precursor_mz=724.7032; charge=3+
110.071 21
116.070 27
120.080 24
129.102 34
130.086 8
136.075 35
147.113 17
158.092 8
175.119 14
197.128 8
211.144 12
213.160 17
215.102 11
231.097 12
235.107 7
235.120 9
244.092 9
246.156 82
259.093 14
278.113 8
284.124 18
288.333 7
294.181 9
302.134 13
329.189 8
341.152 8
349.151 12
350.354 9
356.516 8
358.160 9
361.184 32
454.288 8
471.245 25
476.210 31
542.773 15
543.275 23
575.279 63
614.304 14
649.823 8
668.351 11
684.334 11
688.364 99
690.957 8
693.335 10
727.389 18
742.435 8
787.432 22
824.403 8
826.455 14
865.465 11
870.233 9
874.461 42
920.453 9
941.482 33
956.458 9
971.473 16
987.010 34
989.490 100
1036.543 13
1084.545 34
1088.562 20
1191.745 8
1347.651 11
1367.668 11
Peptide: KHNYAIVDE[Methyl]VDSVLVDDAR
Confidence: 90%
Modifications: methylation on E9
Matched intensity: 71%
Measured neutral mass: 2171.088 Da
What each peak is: immonium H (110.071) | immonium Y (136.075) | y1-17 (158.092) | y1 (175.119) | int(IV) (213.160) | int(VD) (215.102) | int(DE[Methyl]-28) (231.097) | int(YA) (235.107) | y2 (246.156) | int(DE[Methyl]) (259.093) | int(NY) (278.113) | int(VDS-18) (284.124) | int(VDS) (302.134) | int(NYA) (349.151) | int(VDE[Methyl]) (358.160) | y3 (361.184) | b8(2+) (471.245) | y4 (476.210) | b9(2+) (542.773) | y5 (575.279) | b5 (614.304) | b11(2+) (649.823) | b12-18(2+) (684.334) | y6 (688.364) | b12(2+) (693.335) | b6 (727.389) | y7 (787.432) | b7 (826.455) | y8 (874.461) | b8 (941.482) | y9-18 (971.473) | y9 (989.490) | b9 (1084.545) | y10 (1088.562) | b12-18 (1367.668)

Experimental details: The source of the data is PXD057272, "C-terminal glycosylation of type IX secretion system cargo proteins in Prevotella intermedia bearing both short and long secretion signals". Sample from Prevotella intermedia ATCC 25611 = DSM 20706. Sample conditions: strain: ATCC 25611; medium: brain-heart infusion and tryptic soy broth with hemin, vitamin K and cysteine; time: 24 h growth. Digest: trypsin. Instrument for these spectra: Orbitrap Fusion Lumos.